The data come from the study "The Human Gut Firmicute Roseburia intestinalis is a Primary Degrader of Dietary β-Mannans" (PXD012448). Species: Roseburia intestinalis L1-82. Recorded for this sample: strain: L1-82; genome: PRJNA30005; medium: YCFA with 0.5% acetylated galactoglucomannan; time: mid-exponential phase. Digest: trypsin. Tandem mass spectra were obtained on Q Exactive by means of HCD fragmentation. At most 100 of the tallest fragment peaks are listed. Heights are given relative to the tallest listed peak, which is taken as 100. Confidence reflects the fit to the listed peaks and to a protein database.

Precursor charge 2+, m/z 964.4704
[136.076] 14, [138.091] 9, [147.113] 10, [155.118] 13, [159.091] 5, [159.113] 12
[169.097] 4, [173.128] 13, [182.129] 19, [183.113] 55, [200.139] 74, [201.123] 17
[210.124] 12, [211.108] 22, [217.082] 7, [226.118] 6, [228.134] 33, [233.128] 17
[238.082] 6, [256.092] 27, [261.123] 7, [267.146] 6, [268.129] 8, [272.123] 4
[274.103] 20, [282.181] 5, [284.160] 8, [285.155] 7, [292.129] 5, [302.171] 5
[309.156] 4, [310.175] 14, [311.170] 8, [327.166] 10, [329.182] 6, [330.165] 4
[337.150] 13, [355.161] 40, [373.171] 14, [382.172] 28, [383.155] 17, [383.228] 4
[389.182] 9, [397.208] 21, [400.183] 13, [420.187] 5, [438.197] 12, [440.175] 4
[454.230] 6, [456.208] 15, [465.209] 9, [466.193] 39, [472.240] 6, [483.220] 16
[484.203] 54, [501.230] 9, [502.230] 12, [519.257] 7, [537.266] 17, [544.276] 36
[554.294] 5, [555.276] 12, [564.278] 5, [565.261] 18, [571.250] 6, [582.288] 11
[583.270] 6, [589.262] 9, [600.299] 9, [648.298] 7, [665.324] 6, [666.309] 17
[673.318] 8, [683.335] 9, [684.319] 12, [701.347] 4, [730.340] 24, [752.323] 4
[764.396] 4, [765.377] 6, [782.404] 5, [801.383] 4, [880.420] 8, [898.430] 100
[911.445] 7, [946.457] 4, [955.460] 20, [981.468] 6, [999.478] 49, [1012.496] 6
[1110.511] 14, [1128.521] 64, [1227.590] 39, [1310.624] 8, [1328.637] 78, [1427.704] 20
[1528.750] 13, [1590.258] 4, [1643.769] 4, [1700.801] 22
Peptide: QVGDTVTVETPAGEFSYK
Certainty: confident, 99%
Mods: none; Chemical formula: C85H130N20O31; Intensity explained: 76%; Bonds covered: 16 of 17; Taxon: Roseburia intestinalis; Residues whose order the peaks leave open: Q1-V2
Fragment assignments: 898.430 y8, 1328.637 y12, 200.139 a2, 1128.521 y10, 183.113 internal-TV-H2O, 484.203 b5-NH3, 999.478 y9, 355.161 internal-PAGE, 1227.590 y11, 544.276 y4, 228.134 b2, 382.172 b4-H2O, 256.092 internal-GDT-H2O, 730.340 y6, 1700.801 y16, 211.108 b2-NH3, 397.208 y3, 1427.704 y13, 955.460 p-H2O^2, 274.103 internal-GDT, 201.123 internal-TV, 383.155 b4-NH3, 483.220 b5-H2O, 136.076 immonium Y, 373.171 internal-VGDT, 310.175 y2, 173.128 internal-TV-CO, 1528.750 y14, 400.183 b4, 210.124 b2-H2O, 684.319 b7-NH3, 502.230 internal-PAGEF, 582.288 b6-H2O, 327.166 internal-TPAG, 147.113 y1, 501.230 b5, 683.335 b7-H2O, 600.299 b6, 589.262 internal-PAGEFS, 673.318 y5, 268.129 b3-NH3, 284.160 internal-TVT-H2O, 1310.624 y12-H2O, 880.420 y8-H2O, 285.155 b3, 911.445 b9-H2O, 217.082 internal-DT, 267.146 b3-H2O, 1012.496 b10-H2O, 583.270 b6-NH3, 226.118 internal-PAG, 981.468 y9-H2O, 302.171 internal-TVT, 782.404 b8-H2O, 1643.769 y15, 272.123 internal-VGD, 801.383 y7, 701.347 b7, 169.097 internal-PA, 330.165 internal-TVE